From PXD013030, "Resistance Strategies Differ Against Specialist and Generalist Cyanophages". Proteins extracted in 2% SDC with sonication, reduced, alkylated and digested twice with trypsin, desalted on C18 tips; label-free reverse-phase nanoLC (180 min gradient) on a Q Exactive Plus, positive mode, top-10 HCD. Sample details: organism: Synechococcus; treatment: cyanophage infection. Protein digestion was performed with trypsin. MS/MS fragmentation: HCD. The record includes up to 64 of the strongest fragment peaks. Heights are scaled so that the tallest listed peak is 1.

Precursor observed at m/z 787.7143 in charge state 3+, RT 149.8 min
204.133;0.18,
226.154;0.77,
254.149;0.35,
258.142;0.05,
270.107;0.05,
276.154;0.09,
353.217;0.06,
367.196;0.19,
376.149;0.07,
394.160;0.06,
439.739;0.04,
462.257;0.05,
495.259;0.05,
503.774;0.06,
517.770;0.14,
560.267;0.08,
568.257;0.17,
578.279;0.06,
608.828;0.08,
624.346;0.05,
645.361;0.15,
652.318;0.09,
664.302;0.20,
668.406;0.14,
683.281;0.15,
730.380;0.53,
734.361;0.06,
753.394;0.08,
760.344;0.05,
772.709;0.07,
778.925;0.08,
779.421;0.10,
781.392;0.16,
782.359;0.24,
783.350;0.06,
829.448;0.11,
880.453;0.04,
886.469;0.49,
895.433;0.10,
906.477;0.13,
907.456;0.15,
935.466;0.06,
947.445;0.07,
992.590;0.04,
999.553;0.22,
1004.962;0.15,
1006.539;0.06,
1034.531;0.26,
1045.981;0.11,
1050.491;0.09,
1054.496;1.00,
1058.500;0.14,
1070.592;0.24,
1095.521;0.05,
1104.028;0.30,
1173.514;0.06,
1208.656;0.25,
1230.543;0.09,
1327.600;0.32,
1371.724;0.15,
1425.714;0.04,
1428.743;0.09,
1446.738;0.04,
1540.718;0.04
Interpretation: [Carbamidomethyl]-PVVDRPANQPGDYLVDYEEK
Certainty: 80%
Close rivals: none
Precursor neutral mass: 2360.121 Da
Assigned peaks:
ion	m/z
a(2)	226.154
b(2)	254.149
y(2)-H2O	258.142
internal-PGD	270.107
y(2)	276.154
b(3)	353.217
b(9)^2+	517.770
y(4)	568.257
b(5)	624.346
b(12)^2+	652.318
y(11)^2+	664.302
y(5)	683.281
b(14)-H2O^2+	781.392
y(6)	782.359
y(7)	895.433
b(8)	906.477
y(16)^2+	947.445
y(17)^2+	1004.962
a(9)	1006.539
b(9)	1034.531
y(18)-NH3^2+	1045.981
y(18)^2+	1054.496
y(8)	1058.500
y(19)-NH3^2+	1095.521
y(19)^2+	1104.028
y(9)	1173.514
y(10)	1230.543
y(11)	1327.600